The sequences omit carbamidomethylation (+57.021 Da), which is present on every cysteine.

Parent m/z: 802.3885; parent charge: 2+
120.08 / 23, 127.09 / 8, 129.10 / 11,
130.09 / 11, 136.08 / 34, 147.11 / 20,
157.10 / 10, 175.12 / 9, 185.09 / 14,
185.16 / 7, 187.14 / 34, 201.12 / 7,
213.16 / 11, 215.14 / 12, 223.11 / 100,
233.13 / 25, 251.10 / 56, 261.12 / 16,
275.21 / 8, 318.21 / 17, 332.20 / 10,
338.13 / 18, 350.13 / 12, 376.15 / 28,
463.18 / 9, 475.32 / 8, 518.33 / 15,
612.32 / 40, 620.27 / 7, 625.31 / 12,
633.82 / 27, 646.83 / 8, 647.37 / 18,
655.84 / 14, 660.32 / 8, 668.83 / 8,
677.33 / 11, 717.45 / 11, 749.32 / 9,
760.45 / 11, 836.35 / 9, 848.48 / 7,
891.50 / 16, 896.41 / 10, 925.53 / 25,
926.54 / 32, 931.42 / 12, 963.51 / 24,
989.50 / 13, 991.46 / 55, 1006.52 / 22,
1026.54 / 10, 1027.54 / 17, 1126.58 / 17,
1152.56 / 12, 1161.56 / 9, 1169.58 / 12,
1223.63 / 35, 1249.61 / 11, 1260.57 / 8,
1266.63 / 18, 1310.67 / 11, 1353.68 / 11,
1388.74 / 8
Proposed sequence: SYSPYDMLESIK(carb)K - good
PTMs: carbamylation on K12
Molecular formula: C71H110N16O24S
Error: +1.5 ppm
Bonds covered: 10 of 12
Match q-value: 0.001
Neutral mass: 1602.762 Da
Fragment annotation: 129.10 [y1-18] | 130.09 [y1-17] | 136.08 [Imm-Y] | 147.11 [y1] | 157.10 [int(SP-28)] | 185.09 [int(SP)] | 201.12 [int(SI)] | 223.11 [a2] | 233.13 [int(PY-28)] | 251.10 [b2] | 261.12 [int(PY)] | 318.21 [y2] | 338.13 [b3] | 376.15 [int(PYD)] | 463.18 [int(SPYD)] | 518.33 [y4] | 620.27 [int(PYDML)] | 625.31 [y10-17(2+)] | 633.82 [y10(2+)] | 647.37 [y5] | 668.83 [y11-17(2+)] | 677.33 [y11(2+)] | 749.32 [int(PYDMLE)] | 760.45 [y6] | 891.50 [y7] | 989.50 [y8-17] | 1006.52 [y8] | 1152.56 [y9-17] | 1169.58 [y9] | 1249.61 [y10-17] | 1266.63 [y10] | 1353.68 [y11]

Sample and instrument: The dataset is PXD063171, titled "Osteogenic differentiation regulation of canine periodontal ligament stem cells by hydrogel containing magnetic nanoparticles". Species of origin: Canis lupus lupus. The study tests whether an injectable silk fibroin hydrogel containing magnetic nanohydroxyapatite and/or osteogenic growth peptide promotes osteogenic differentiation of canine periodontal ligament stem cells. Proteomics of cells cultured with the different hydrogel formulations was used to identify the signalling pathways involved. The sample: material: periodontal ligament stem cells. Digestion was done with trypsin. Measurements were performed with Q Exactive as the instrument.